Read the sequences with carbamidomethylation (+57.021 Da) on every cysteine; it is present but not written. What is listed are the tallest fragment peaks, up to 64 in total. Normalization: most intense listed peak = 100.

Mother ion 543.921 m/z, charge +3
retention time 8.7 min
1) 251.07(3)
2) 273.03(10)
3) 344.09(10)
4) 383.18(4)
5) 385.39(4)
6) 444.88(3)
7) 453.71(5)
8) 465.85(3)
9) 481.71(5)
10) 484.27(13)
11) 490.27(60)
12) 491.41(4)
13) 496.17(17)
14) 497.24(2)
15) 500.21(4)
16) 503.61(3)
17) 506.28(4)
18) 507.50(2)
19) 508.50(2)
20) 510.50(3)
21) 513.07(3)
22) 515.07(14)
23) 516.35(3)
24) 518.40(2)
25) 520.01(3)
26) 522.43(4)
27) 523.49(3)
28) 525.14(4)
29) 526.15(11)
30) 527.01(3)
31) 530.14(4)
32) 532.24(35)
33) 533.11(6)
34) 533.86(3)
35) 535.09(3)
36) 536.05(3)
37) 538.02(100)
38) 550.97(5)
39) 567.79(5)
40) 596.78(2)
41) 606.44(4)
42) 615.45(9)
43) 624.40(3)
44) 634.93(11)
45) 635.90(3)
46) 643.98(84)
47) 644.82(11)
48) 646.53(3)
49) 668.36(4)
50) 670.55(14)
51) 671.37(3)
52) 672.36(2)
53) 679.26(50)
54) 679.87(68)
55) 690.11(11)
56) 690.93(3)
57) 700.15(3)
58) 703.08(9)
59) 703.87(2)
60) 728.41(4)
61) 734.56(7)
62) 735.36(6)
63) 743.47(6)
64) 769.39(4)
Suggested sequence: SGQAGEGHHTGDLAHR
Match probability: 0.99
Formula: C65H100N26O24 | Matched intensity: 46% | Cleavages seen: 7 of 15 | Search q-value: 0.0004 | Neutral mass: 1628.741 Da | Stretches of unproven order: G2-Q3, G5-E6, G7-H9, G11-D12, L13-R16
Peak annotations:
1) 251.07(3) (unknown)
2) 273.03(10) (b3+)
3) 344.09(10) (b4+)
4) 383.18(4) (unknown)
5) 385.39(4) (unknown)
6) 444.88(3) (unknown)
7) 453.71(5) (unknown)
8) 465.85(3) (unknown)
9) 481.71(5) (unknown)
10) 484.27(13) (unknown)
11) 490.27(60) (unknown)
12) 491.41(4) (unknown)
13) 496.17(17) (y4+)
14) 497.24(2) (y4+ 13C)
15) 500.21(4) (unknown)
16) 503.61(3) (unknown)
17) 506.28(4) (unknown)
18) 507.50(2) (unknown)
19) 508.50(2) (unknown)
20) 510.50(3) (unknown)
21) 513.07(3) (unknown)
22) 515.07(14) (y15+++)
23) 516.35(3) (unknown)
24) 518.40(2) (unknown)
25) 520.01(3) (unknown)
26) 522.43(4) (unknown)
27) 523.49(3) (unknown)
28) 525.14(4) (unknown)
29) 526.15(11) (unknown)
30) 527.01(3) (unknown)
31) 530.14(4) (b6+)
32) 532.24(35) (unknown)
33) 533.11(6) (unknown)
34) 533.86(3) (unknown)
35) 535.09(3) (unknown)
36) 536.05(3) (unknown)
37) 538.02(100) (precursor-H2O+++)
38) 550.97(5) (unknown)
39) 567.79(5) (unknown)
40) 596.78(2) (unknown)
41) 606.44(4) (unknown)
42) 615.45(9) (y11++ or b13-H2O++)
43) 624.40(3) (unknown)
44) 634.93(11) (y12-H2O++)
45) 635.90(3) (unknown)
46) 643.98(84) (y12++)
47) 644.82(11) (unknown)
48) 646.53(3) (unknown)
49) 668.36(4) (y6+)
50) 670.55(14) (unknown)
51) 671.37(3) (unknown)
52) 672.36(2) (unknown)
53) 679.26(50) (y13++)
54) 679.87(68) (unknown)
55) 690.11(11) (unknown)
56) 690.93(3) (unknown)
57) 700.15(3) (unknown)
58) 703.08(9) (unknown)
59) 703.87(2) (unknown)
60) 728.41(4) (unknown)
61) 734.56(7) (unknown)
62) 735.36(6) (unknown)
63) 743.47(6) (unknown)
64) 769.39(4) (y7+)

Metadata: Experimental condition: run type: standard; material: synthetic tryptic peptide pool. How were the spectra acquired? On Orbitrap Fusion ETD, using CID. Fragment masses are of low resolution, good to about 0.5 m/z. The sample consists of synthetic peptides.